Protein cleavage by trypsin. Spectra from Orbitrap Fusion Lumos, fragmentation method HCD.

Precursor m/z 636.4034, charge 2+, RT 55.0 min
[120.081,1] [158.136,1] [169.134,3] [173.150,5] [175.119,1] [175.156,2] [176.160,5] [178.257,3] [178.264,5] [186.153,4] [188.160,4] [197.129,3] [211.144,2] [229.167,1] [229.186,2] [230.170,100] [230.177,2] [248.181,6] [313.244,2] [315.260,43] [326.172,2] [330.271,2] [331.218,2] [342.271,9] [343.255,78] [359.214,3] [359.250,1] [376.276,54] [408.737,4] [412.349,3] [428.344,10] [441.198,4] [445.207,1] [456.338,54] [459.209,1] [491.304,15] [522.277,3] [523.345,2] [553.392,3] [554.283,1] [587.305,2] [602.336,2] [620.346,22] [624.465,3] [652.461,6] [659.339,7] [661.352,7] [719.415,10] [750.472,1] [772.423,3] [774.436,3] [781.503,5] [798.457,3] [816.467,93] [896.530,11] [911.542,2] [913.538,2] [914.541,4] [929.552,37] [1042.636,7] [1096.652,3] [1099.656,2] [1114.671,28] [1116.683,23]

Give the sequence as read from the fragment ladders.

The precursor's neutral mass is 1270.792 Da, given m/z 636.4034 and charge 2+.

y ions: C-terminus first, starting mass water plus a proton (19.018):
y1 376.276: +357.258 = K(+229.16)
y2 491.304: +115.028 = D
y3 620.346: +129.042 = E
y4 719.415: +99.069 = V
y5 816.467: +97.052 = P
y6 929.552: +113.085 = L/I
From the last y ion to the intact peptide (MH+): 342.25 = L/I with the terminal +229.16

From the N-terminus, the b series, with one proton (1.007) as its origin:
b1 343.255: +342.248 = L/I with the terminal +229.16
b2 456.338: +113.083 = L/I
b3 553.392: +97.054 = P
b4 652.461: +99.069 = V
b5 781.503: +129.042 = E
b6 896.530: +115.027 = D
Remainder from the last b ion to MH+ minus water: 357.26 = K(+229.16)

The match is [TMT6plex]-ILPVEDK[TMT6plex] (calculated mass 1270.790 Da). The ladders do not distinguish L from I.

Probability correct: 0.99
Assignments: 376.276 -> y1+, 491.304 -> y2+, 620.346 -> y3+, 719.415 -> y4+, 816.467 -> y5+, 408.737 -> y5++, 929.552 -> y6+, 343.255 -> b1+, 456.338 -> b2+, 553.392 -> b3+, 652.461 -> b4+, 781.503 -> b5+, 896.530 -> b6+, 359.250 -> y1-NH3+, 602.336 -> y3-H2O+, 798.457 -> y5-H2O+, 911.542 -> y6-H2O+, 315.260 -> a1+, 428.344 -> a2+, 624.465 -> a4+, 169.134 -> int. PV-CO, 197.129 -> int. PV, 211.144 -> int. LP, 326.172 -> int. PVE, 441.198 -> int. PVED, 230.170 -> whole tag